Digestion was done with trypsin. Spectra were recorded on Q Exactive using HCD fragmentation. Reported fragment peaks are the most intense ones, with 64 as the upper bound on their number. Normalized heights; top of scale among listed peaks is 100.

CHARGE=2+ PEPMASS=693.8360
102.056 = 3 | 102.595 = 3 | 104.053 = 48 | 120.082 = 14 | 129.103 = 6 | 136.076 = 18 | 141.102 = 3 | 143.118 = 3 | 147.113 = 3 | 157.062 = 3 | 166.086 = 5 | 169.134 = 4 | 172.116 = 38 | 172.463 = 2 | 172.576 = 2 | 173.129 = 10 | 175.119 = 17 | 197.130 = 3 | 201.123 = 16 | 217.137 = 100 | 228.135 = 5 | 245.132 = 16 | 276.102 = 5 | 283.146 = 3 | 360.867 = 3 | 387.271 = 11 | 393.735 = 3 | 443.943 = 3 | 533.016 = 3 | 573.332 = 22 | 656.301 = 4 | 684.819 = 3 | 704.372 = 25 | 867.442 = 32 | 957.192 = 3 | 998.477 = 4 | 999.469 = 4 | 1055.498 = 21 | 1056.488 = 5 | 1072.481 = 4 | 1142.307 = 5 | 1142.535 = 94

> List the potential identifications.
MISGMYMGELVR (0.99)

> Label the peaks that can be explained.
imm. E (102.056); imm. M (104.053); imm. Y (136.076); int IS-CO (173.129); y1 (175.119); int IS (201.123); a2 (217.137); b2 (245.132); int SGM (276.102); y3 (387.271); y5 (573.332); prec-H2O²⁺ (684.819); y6 (704.372); y7 (867.442); y8 (998.477); y9 (1055.498); y10 (1142.535)

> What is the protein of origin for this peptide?
Hexokinase-2 (Hk2, O08528), residues 296 to 307.

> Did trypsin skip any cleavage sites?
It has none.

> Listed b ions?
b2.

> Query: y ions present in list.
y1, y3, y5, y6, y7, y8, y9 and y10.